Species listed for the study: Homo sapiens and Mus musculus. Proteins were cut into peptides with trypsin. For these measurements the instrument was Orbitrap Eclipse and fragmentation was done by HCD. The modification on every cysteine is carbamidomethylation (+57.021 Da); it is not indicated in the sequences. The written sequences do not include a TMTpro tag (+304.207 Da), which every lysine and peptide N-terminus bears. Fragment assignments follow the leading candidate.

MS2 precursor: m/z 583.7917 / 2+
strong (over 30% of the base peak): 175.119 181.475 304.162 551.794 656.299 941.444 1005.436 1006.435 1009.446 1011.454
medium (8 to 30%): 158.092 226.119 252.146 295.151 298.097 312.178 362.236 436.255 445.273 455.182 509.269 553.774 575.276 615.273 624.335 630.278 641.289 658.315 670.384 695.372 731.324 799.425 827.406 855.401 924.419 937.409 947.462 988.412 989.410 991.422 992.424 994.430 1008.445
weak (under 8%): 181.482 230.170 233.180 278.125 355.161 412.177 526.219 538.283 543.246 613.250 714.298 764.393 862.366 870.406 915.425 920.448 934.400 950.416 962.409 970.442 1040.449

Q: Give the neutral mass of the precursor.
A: 1165.569 Da, which is the difference m/z − 1.00728 multiplied by 2.

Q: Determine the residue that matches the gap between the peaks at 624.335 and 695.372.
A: Difference 71.037, in line with alanine (A) (residue mass 71.037).

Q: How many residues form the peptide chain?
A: Peptide length = 7 residues.

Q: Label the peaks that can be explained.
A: y1-NH3+ (158.092); y1+ (175.119); y2-NH3+ (295.151); y2+ (312.178); b1+ (436.255); y3-NH3+ (455.182); y4-NH3+ (526.219); y4+ (543.246); precursor-NH3++ (575.276); y5-NH3+ (613.250); b3+ (624.335); y5+ (630.278); b4+ (695.372); y6-NH3+ (714.298); y6+ (731.324); a5+ (827.406); b5+ (855.401)

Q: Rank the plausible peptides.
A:
#1 MTSACHR | high

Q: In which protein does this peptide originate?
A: Mitochondrial import inner membrane translocase subunit Tim10 (TIMM10, P62072, Homo sapiens), residues 25 to 31.

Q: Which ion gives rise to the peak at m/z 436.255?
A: It is b1+ at m/z 436.255: the first residue (M), charge 1+.

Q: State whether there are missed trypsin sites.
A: Missed cleavages: none.